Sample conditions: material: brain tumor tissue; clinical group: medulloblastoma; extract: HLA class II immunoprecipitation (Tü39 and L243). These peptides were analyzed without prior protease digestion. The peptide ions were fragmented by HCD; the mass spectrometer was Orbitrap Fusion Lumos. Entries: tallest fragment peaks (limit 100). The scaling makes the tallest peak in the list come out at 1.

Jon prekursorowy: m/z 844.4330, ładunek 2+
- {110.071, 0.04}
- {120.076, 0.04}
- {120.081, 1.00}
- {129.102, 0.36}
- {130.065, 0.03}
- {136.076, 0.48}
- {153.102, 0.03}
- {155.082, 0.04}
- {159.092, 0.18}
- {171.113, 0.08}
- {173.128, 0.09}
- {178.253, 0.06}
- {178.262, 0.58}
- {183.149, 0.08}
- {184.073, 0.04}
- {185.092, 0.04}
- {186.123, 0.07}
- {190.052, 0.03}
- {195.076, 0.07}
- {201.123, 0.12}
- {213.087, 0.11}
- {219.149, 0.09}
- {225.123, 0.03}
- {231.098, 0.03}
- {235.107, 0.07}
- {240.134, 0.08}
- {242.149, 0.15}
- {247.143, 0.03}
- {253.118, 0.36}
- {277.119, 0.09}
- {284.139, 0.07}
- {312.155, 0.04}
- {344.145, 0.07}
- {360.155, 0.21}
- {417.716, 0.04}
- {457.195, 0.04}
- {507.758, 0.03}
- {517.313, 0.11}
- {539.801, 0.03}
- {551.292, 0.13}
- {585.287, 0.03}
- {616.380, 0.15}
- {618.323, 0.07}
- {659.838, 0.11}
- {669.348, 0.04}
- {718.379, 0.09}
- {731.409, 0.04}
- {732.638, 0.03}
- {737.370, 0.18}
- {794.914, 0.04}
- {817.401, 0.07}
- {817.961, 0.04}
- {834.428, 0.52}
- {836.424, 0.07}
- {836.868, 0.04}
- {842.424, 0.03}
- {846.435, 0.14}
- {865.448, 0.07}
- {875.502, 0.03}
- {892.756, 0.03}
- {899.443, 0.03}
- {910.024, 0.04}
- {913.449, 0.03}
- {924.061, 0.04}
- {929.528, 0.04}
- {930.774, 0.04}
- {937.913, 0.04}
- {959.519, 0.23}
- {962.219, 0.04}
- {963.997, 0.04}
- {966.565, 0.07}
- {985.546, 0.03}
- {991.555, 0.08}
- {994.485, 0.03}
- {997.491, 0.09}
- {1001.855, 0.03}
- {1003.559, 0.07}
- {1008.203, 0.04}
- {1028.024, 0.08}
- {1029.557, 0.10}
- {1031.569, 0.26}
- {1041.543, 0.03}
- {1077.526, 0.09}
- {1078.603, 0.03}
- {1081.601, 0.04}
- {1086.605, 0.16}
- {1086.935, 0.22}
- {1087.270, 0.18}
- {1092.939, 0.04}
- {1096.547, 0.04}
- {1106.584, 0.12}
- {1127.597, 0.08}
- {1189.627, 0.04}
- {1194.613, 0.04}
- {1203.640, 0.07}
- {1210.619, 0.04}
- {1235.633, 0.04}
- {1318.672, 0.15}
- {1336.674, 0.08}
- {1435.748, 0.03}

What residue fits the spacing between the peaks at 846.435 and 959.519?
The match is leucine or isoleucine (L/I): gap 113.084, residue mass 113.084.

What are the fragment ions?
y2 +FS	253.118
y7	842.424
b2 +LQ	242.149
b4 +KF	517.313
b5 +V	616.380
b6 +D	731.409
b7 +D	846.435
b8 +L	959.519
b9 +F	1106.584
b10 +E	1235.633
b10^2	618.323
b11 +T	1336.674
b12 +V	1435.748
b12^2	718.379
y2-H2O	235.107
b2-NH3	225.123
b11-H2O	1318.672
b11-H2O^2	659.838
internal DDL	344.145
imm F	120.081

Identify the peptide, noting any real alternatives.
LQKFVDDLFETVFS
Certainty: 99%
Lower-ranked matches: none in contention

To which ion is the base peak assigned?
m/z 120.081 is due to imm F, that is, the immonium ion of phenylalanine.

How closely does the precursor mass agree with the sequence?
Using the theoretical m/z of 844.4325, one obtains an error of +0.6 ppm.

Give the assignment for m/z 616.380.
The peak at m/z 616.380 is assigned to b5, which represents the first 5 residues (LQKFV), charge 1+.